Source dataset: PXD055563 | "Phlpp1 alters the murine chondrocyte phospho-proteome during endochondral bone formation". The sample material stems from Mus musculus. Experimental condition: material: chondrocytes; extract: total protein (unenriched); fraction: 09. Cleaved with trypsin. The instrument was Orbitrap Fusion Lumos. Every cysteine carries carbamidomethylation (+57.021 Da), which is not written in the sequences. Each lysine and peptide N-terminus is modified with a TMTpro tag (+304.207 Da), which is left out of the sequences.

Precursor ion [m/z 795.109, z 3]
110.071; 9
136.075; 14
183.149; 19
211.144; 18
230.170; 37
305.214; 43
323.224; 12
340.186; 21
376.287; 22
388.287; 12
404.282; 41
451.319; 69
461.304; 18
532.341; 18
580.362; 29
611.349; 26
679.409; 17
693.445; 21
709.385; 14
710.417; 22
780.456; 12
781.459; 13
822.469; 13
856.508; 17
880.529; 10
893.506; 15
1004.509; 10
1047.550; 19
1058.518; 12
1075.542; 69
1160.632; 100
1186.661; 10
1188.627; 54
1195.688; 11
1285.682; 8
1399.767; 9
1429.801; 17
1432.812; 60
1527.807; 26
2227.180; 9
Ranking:
1) GRNEEQGIPLEYLEK 99%
Calculated monoisotopic mass: 2382.3040 Da
Explained intensity: 53%
Neutral mass: 2382.305 Da
Order not fixed by the main ion series: G1-G7, L10-E11
Peak identities: y1+ at 451.319, y2+ at 580.362, y3+ at 693.445, y4+ at 856.508, y7+ at 1195.688, b7+ at 1075.542, b8+ at 1188.627, b9+ at 1285.682, b11+ at 1527.807, b7-NH3+ at 1058.518, a7+ at 1047.550, a8+ at 1160.632, PLE internal at 340.186, imm Y at 136.075, tag ion at 305.214
Apparently also in the isolation window: VGAFTVVCK, charge 2, m/z 794.97; its peaks: b2+ at 461.304, b3+ at 532.341, y2+ at 611.349, b4+ at 679.409, y3+ at 710.417, b5+ at 780.456